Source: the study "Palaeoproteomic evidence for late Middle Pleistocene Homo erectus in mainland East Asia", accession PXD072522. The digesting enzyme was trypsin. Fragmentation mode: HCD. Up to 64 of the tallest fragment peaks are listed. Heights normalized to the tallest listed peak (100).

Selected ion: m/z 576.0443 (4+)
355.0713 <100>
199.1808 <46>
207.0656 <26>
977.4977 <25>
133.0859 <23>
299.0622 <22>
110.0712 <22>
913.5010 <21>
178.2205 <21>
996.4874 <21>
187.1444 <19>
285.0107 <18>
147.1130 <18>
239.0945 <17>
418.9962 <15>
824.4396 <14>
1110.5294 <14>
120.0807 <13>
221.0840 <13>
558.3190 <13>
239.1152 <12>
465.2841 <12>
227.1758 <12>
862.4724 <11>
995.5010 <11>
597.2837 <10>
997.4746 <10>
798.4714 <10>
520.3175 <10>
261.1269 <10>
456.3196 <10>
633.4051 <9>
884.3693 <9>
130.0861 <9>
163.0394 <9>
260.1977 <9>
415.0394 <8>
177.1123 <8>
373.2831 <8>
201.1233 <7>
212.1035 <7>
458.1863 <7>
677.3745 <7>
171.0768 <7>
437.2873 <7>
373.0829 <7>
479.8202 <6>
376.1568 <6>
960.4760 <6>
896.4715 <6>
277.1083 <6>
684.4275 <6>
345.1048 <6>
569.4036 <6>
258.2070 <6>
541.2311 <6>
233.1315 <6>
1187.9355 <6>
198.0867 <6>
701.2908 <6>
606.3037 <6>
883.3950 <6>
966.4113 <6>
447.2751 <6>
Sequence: IITHPN[+0.9840]FN[+0.9840]GNTLDNDIM[+15.9949]LIK - 60%; else IITHPN[+0.9840]FNGN[+0.9840]TLDNDIM[+15.9949]LIK - 25%; else IITHPNFN[+0.9840]GN[+0.9840]TLDNDIM[+15.9949]LIK - 10%
The fragments leave the site open.
Protein match: Trypsin (P00761); Protein positions: 78-97
Identified fragments (best match):
| m/z | ion |
|---|---|
| 110.0712 | imm(H) |
| 120.0807 | imm(F) |
| 130.0861 | y1-NH3 |
| 147.1130 | y1 |
| 187.1444 | y3^2 |
| 199.1808 | a2 |
| 227.1758 | b2 |
| 260.1977 | y2 |
| 345.1048 | DND internal |
| 373.2831 | y3 |
| 376.1568 | DIM[+15.9949] internal |
| 437.2873 | a4 |
| 447.2751 | b4-H2O |
| 456.3196 | y4-CH4SO |
| 458.1863 | LDND internal |
| 465.2841 | b4 |
| 520.3175 | y4 |
| 569.4036 | y5-CH4SO |
| 597.2837 | b11-H2O^2 |
| 633.4051 | y5 |
| 677.3745 | b6 |
| 684.4275 | y6-CH4SO |
| 798.4714 | y7-CH4SO |
| 824.4396 | b7 |
| 862.4724 | y7 |
| 913.5010 | y8-CH4SO |
| 960.4760 | y8-NH3 |
| 977.4977 | y8 |
| 996.4874 | b9 |
| 1110.5294 | b10 |